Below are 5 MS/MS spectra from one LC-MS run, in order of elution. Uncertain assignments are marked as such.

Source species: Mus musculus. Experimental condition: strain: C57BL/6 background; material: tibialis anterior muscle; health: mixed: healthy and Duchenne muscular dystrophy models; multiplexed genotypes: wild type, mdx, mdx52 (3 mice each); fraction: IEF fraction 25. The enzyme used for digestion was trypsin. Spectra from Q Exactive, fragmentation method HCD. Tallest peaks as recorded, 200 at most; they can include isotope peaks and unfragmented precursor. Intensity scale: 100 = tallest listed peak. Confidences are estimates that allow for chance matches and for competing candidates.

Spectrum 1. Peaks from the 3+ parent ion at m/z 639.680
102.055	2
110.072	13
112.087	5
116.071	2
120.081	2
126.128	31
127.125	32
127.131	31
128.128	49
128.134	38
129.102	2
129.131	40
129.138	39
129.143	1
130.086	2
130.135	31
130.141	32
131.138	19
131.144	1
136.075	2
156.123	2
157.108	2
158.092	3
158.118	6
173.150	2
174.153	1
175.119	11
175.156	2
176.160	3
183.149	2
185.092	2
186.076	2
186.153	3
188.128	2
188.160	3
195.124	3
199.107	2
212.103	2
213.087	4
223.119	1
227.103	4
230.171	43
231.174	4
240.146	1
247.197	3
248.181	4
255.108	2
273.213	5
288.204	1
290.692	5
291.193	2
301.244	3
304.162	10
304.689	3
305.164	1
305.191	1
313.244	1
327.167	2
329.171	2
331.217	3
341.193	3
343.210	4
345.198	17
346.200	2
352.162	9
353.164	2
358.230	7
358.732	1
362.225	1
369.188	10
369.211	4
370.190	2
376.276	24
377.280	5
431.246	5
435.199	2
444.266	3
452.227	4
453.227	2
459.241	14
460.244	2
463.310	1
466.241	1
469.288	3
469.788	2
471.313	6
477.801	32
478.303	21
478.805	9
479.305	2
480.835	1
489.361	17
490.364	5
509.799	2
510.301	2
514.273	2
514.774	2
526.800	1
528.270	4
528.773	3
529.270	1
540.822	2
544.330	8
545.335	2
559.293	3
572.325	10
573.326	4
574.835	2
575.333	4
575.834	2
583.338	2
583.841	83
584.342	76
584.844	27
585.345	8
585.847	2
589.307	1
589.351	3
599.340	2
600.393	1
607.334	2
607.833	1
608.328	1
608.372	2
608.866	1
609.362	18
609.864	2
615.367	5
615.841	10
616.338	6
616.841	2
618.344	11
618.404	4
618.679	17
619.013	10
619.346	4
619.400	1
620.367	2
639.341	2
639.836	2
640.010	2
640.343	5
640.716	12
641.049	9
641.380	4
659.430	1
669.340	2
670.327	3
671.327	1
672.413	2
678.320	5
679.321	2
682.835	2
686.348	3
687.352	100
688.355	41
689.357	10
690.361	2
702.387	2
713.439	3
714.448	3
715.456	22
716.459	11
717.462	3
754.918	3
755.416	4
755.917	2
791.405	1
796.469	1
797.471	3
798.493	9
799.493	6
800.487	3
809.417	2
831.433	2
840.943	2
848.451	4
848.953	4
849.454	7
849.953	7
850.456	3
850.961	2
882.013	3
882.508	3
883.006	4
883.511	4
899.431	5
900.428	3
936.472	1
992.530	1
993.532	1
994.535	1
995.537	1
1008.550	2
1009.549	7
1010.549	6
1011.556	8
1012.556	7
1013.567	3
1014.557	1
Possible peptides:
* [TMT6plex]-N[Deamidated]NLDPDRM[Oxidation]PEIK[TMT6plex] [near certain, 98%]
Formula: C76[13C]8H139N19[15N]2O27S
Monoisotopic mass: 1916.0079 Da
Species: Mus musculus
Neutral mass: 1916.018 Da
Residues whose order the peaks leave open: P5-D6
Peak annotations: E immonium = 102.055, R-NH3 immonium = 112.087, reporter = 126.128, reporter = 127.125, reporter = 127.131, reporter = 128.128, reporter = 128.134, reporter = 129.131, reporter = 129.138, reporter = 129.143, reporter = 130.135, reporter = 130.141, reporter = 131.138, reporter = 131.144, intact tag = 230.171, intact tag isotope = 231.174, b1 = 345.198, b1 isotope = 346.200, y4++ = 358.230, y4++ isotope = 358.732, int PDR = 369.188, int PDR isotope = 370.190, y1 = 376.276, y1 isotope = 377.280, a2 = 431.246, b2 = 459.241, b2 isotope = 460.244, y6-CH4SO++ = 477.801, y6-CH4SO++ isotope = 478.303, y6-CH4SO++ 2nd isotope = 478.805, y6-CH4SO++ 3rd isotope = 479.305, y2 = 489.361, y2 isotope = 490.364, y6++ = 509.799, y6++ isotope = 510.301, b7++ = 528.270, b7++ isotope = 528.773, b7++ 2nd isotope = 529.270, a3 = 544.330, a3 isotope = 545.335, b3 = 572.325, b3 isotope = 573.326, y8-CH4SO++ = 583.841, y8-CH4SO++ isotope = 584.342, y8-CH4SO++ 2nd isotope = 584.844, y8-CH4SO++ 3rd isotope = 585.345, y3-H2O = 600.393, y8++ = 615.841, y8++ isotope = 616.338, y8++ 2nd isotope = 616.841, parent-CH4SO+++ = 618.344, y3 = 618.404, parent-CH4SO+++ isotope = 618.679, parent-CH4SO+++ 2nd isotope = 619.013, parent-CH4SO+++ 3rd isotope = 619.346, b4-H2O = 669.340, b4-NH3 = 670.327, b4-NH3 isotope = 671.327, b4 = 687.352, b4 isotope = 688.355, b4 2nd isotope = 689.357, b4 3rd isotope = 690.361, y4 = 715.456, y4 isotope = 716.459, y4 2nd isotope = 717.462, y5-CH4SO = 798.493, y5-CH4SO isotope = 799.493, b6 = 899.431, b6 isotope = 900.428

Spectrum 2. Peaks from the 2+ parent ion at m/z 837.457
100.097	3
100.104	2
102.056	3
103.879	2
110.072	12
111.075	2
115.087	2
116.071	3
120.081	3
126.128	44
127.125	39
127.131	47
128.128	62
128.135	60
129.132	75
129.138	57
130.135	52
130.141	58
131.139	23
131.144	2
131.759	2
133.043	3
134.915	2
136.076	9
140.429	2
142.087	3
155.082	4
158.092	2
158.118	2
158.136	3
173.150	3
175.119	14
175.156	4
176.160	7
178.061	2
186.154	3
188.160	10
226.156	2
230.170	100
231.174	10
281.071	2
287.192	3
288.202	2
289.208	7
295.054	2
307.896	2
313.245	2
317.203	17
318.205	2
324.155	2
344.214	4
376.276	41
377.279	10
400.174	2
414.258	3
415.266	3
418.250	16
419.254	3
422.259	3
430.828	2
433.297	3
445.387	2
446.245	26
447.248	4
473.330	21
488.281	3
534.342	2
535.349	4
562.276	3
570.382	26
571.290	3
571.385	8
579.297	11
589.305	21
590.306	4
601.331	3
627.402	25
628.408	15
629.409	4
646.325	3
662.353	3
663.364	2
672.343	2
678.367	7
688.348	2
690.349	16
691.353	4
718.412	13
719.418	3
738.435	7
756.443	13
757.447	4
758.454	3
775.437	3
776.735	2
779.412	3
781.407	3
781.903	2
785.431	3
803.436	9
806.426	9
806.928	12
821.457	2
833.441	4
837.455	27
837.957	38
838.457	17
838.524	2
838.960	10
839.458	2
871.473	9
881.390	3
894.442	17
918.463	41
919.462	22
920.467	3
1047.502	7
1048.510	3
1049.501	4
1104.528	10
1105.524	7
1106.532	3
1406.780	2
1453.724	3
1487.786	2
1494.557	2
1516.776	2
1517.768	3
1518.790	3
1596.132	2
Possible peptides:
* [TMT6plex]-SEE[Methyl]TLDEGPPK[TMT6plex] [very likely, 90%]
Formula: C67[13C]8H122N14[15N]2O26
Monoisotopic mass: 1672.8925 Da
Species: Mus musculus
Neutral mass: 1672.899 Da
Residues whose order the peaks leave open: none
Peak annotations: E immonium = 102.056, reporter = 126.128, reporter = 127.125, reporter = 127.131, reporter = 128.128, reporter = 128.135, reporter = 129.132, reporter = 129.138, reporter = 130.135, reporter = 130.141, reporter = 131.139, reporter = 131.144, int GP = 155.082, intact tag = 230.170, intact tag isotope = 231.174, a1 = 289.208, b1 = 317.203, b1 isotope = 318.205, y1 = 376.276, y1 isotope = 377.279, a2 = 418.250, a2 isotope = 419.254, b2 = 446.245, b2 isotope = 447.248, y2 = 473.330, y3 = 570.382, b3-H2O = 571.290, y3 isotope = 571.385, b3 = 589.305, b3 isotope = 590.306, y4 = 627.402, y4 isotope = 628.408, y4 2nd isotope = 629.409, a4 = 662.353, b4-H2O = 672.343, b4 = 690.349, b4 isotope = 691.353, y5-H2O = 738.435, y5 = 756.443, y5 isotope = 757.447, y5 2nd isotope = 758.454, a5 = 775.437, b5-H2O = 785.431, b5 = 803.436, parent++ = 837.455, parent++ isotope = 837.957, parent++ 2nd isotope = 838.457, parent++ 3rd isotope = 838.960, y6 = 871.473, b6 = 918.463, b6 isotope = 919.462, b6 2nd isotope = 920.467, b7 = 1047.502, b7 isotope = 1048.510, b8 = 1104.528, b8 isotope = 1105.524, b8 2nd isotope = 1106.532

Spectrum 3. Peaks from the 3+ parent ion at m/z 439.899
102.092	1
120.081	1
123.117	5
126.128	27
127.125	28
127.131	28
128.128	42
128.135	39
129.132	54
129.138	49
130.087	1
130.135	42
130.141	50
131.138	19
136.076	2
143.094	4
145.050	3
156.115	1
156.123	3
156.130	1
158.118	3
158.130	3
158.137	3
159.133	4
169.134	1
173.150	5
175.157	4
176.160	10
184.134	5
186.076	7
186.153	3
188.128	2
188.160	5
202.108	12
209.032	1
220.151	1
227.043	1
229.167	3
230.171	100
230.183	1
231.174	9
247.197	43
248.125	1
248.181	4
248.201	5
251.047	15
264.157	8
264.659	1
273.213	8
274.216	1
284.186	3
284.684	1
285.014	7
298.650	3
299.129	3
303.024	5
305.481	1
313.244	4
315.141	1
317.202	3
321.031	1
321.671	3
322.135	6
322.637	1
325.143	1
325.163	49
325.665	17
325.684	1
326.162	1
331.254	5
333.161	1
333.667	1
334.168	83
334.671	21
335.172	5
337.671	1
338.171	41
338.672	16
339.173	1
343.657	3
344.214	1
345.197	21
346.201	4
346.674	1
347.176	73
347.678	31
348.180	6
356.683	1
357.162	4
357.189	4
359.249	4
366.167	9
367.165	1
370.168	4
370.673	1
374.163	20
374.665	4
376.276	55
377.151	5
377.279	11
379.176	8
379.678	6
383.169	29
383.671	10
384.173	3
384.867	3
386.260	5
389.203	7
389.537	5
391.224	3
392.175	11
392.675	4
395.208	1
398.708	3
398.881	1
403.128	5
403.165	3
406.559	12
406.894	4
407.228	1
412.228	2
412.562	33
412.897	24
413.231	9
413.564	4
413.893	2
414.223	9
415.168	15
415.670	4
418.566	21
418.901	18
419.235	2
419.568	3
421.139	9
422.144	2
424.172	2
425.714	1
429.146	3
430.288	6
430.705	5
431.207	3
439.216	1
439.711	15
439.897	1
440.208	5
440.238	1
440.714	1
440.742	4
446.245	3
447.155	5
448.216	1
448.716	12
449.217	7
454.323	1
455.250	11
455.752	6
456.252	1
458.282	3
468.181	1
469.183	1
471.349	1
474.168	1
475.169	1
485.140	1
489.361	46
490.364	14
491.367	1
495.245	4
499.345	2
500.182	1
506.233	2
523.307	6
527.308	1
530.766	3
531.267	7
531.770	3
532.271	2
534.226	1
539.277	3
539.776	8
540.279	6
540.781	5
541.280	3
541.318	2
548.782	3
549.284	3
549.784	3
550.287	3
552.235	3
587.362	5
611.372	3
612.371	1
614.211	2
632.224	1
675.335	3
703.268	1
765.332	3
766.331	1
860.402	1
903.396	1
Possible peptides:
* [TMT6plex]-DLM[Oxidation]ADLK[TMT6plex], carrying a calcium ion in place of two protons (+37.947 Da) at an undetermined site [toss-up, 40%]
Neutral mass: 1316.675 Da
Peak annotations: reporter = 126.128, reporter = 127.125, reporter = 127.131, reporter = 128.128, reporter = 128.135, reporter = 129.132, reporter = 129.138, reporter = 130.135, reporter = 130.141, reporter = 131.138, intact tag = 230.171, intact tag isotope = 231.174, a1 = 317.202, y3++ = 321.671, b1 = 345.197, b1 isotope = 346.201, y4++ = 357.189, y1-NH3 = 359.249, y1 = 376.276, y1 isotope = 377.279, y5-CH4SO++ = 398.708, parent-CH4SO+++ = 418.566, parent-CH4SO+++ isotope = 418.901, parent-CH4SO+++ 2nd isotope = 419.235, a2 = 430.288, y5++ = 430.705, y5++ isotope = 431.207, parent+++ = 439.897, b2 = 458.282, y2-H2O = 471.349, y2 = 489.361, y2 isotope = 490.364, y2 2nd isotope = 491.367, b3-CH4SO = 541.318, b5-CH4SO = 765.332, b5-CH4SO isotope = 766.331, y5 = 860.402

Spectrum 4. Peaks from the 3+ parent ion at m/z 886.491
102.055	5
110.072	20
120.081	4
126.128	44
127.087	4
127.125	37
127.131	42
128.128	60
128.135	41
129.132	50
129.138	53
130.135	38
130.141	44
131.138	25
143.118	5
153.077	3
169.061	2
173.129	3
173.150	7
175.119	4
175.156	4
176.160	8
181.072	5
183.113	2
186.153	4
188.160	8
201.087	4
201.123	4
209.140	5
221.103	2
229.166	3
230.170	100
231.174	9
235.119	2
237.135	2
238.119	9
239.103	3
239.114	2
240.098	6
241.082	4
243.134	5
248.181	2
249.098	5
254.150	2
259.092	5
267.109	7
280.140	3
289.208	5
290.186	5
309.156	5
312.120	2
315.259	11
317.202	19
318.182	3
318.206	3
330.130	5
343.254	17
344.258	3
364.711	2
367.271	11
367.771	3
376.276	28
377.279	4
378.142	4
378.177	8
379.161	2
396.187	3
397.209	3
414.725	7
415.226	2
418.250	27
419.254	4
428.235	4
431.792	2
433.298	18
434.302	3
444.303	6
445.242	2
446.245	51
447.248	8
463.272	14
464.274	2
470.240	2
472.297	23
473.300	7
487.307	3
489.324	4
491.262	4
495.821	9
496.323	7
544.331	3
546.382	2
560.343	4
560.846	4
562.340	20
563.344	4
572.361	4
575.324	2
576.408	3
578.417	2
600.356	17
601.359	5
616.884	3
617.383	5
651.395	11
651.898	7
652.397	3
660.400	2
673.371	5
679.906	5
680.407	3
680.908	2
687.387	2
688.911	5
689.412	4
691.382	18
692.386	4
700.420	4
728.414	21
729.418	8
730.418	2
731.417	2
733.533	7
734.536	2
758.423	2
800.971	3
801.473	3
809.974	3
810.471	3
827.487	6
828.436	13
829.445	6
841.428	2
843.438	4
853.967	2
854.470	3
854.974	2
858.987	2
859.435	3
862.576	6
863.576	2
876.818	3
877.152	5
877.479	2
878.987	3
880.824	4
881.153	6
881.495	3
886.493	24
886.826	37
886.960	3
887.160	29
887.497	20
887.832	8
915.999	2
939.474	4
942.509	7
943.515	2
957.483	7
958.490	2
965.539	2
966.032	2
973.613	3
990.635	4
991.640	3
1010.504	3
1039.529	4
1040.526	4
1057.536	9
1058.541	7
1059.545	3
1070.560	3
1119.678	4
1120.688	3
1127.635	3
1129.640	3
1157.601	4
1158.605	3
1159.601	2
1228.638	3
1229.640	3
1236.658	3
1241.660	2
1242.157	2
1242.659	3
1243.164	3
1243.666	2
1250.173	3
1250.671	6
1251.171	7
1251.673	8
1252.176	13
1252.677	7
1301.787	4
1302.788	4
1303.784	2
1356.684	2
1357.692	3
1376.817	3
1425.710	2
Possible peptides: no reliable match
Neutral mass: 2656.451 Da

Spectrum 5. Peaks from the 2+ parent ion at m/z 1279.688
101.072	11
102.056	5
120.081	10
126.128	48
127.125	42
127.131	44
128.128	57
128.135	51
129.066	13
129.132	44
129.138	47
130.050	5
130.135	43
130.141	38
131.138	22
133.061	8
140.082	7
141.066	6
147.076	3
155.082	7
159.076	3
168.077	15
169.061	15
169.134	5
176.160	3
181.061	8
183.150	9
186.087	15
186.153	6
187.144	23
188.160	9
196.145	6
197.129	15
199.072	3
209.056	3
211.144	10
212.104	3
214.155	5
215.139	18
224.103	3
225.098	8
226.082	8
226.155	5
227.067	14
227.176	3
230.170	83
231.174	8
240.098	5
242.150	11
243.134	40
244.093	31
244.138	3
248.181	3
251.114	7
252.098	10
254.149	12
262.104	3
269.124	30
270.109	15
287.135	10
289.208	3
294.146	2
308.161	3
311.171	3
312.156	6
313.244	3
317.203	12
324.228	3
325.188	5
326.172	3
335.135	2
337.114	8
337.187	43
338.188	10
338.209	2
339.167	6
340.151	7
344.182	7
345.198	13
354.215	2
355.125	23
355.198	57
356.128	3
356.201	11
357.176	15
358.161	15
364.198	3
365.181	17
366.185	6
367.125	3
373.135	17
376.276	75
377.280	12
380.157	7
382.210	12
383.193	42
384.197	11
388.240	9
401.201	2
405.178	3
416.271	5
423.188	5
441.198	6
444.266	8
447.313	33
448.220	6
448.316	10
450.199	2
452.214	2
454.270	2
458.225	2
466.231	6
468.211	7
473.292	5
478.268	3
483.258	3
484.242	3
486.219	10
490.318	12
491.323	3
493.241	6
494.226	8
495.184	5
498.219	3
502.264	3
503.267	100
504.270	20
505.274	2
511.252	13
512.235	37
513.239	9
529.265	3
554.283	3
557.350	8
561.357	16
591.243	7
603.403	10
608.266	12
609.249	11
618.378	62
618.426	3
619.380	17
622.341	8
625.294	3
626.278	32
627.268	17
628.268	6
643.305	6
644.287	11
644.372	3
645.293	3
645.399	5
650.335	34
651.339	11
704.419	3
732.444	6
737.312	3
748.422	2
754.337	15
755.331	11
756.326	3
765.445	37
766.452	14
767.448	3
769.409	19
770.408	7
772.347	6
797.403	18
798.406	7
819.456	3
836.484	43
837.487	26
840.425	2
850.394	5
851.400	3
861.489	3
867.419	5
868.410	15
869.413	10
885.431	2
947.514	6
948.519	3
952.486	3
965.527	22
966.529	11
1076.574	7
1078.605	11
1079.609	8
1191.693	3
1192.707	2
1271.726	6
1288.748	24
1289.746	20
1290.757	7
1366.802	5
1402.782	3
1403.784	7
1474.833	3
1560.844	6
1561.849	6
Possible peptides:
* [TMT6plex]-SADFFPGLSAFLSQEEINK[TMT6plex] [near certain, 99%]
Formula: C112[13C]8H182N24[15N]2O35
Monoisotopic mass: 2557.3470 Da
Species: Mus musculus
Neutral mass: 2557.361 Da
Residues whose order the peaks leave open: P6-L12, S13-Q14
Peak annotations: Q immonium = 101.072, E immonium = 102.056, F immonium = 120.081, reporter = 126.128, reporter = 127.125, reporter = 127.131, reporter = 128.128, reporter = 128.135, reporter = 129.132, reporter = 129.138, reporter = 130.135, reporter = 130.141, reporter = 131.138, intact tag = 230.170, intact tag isotope = 231.174, a1 = 289.208, b1 = 317.203, y1 = 376.276, y1 isotope = 377.280, b2 = 388.240, y2-NH3 = 473.292, y2 = 490.318, y2 isotope = 491.323, b3 = 503.267, b3 isotope = 504.270, b3 2nd isotope = 505.274, y3 = 603.403, a4 = 622.341, b4 = 650.335, b4 isotope = 651.339, y4 = 732.444, a5 = 769.409, a5 isotope = 770.408, b5 = 797.403, b5 isotope = 798.406, y5 = 861.489, y7 = 1076.574